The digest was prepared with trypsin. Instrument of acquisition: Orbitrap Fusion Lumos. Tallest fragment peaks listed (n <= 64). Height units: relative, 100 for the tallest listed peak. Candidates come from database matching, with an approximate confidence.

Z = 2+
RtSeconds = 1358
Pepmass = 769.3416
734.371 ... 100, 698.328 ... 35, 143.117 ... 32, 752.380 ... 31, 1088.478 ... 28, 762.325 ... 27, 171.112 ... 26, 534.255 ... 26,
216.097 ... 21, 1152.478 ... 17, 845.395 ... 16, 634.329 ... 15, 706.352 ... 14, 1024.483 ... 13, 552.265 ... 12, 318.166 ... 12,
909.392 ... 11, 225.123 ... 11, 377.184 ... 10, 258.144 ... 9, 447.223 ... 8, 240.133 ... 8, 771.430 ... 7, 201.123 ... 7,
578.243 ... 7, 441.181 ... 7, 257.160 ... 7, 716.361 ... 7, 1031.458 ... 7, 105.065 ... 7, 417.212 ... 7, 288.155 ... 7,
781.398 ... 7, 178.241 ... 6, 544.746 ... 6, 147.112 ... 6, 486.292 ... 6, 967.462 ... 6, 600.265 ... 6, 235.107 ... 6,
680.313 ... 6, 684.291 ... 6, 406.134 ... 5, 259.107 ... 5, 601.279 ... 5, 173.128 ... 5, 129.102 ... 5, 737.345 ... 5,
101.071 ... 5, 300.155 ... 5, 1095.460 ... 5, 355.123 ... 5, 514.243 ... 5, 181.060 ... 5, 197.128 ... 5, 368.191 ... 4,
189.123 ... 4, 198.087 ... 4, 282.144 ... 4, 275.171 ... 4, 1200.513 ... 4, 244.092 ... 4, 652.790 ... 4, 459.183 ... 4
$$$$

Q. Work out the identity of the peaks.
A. 147.11 y1 +K, 441.18 y3 +M(ox)M(ox), 578.24 y4 +H, 762.33 y6 +PS, 909.39 y7 +F, 1095.46 y9 +GE, 1152.48 y10 +G, 684.29 y12^2 +SQ, 171.11 b2 +GL, 258.14 b3 +S, 129.10 y1-18, 377.18 y3-64, 514.24 y4-64, 601.28 y5-64, 698.33 y6-64, 845.40 y7-64, 1031.46 y9-64, 1088.48 y10-64, 240.13 b3-18, 368.19 b4-18, 143.12 a2, 737.35 parent-64^2, 244.09 int(GGE), 101.07 immonium Q

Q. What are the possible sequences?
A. GLSQGGEFPSHM(ox)M(ox)K - near certain, 99%